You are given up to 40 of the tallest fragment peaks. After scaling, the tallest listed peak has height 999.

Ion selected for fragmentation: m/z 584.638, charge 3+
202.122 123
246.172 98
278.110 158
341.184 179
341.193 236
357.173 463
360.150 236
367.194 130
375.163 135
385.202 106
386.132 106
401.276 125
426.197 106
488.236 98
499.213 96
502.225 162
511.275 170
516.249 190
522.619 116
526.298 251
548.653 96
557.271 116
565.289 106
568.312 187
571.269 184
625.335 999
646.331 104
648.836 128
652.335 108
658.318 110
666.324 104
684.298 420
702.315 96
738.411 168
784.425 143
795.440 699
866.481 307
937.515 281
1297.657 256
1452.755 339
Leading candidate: ADLGVDMLAAGIGNIHGK (confident)
Mods: none | Formula: C75H126N22O24S | Backbone bonds with an ion: 13 of 17 | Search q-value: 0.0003 | Measured neutral mass: 1750.892 Da | Order taken from the database: A1-D2, N14-I15, H16-K18
Labelled peaks: 625.335 is y6, 795.440 is y8, 357.173 is b4, 684.298 is b7-H2O, 1452.755 is y15, 866.481 is y9, 937.515 is y10, 341.193 is y3, 568.312 is y5, 571.269 is b6, 738.411 is y7, 648.836 is y13++, 522.619 is y16+++, 702.315 is b7

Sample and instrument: Cleaved with trypsin.